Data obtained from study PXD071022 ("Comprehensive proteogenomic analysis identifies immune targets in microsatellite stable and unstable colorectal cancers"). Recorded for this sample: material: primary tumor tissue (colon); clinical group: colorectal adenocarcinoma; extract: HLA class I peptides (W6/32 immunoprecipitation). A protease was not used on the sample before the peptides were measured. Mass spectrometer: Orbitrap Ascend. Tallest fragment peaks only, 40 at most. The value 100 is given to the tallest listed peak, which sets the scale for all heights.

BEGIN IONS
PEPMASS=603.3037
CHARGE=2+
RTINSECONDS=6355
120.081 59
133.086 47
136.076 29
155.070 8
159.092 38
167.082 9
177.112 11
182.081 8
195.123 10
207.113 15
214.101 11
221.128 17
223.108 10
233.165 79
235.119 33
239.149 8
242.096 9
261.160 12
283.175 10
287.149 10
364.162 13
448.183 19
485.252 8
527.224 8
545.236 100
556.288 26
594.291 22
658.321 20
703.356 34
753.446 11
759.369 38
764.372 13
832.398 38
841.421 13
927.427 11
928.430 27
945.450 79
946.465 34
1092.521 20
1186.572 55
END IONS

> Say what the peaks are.
immonium F 120.081 | immonium Y 136.076 | immonium W 159.092 | y1 182.081 | a2 233.165 | internal PH 235.119 | b2 261.160 | internal PHE 364.162 | y3 448.183 | y4-H2O 527.224 | y4 545.236 | y5 658.321 | y6 759.369 | y7 945.450 | y8 1092.521

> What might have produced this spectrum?
IFWTLPHEY - secure, 99%
Another precursor seems to contribute: QMLEFAFRY (2+), giving y3 485.252 | y4 556.288 | y5 703.356 | y6 832.398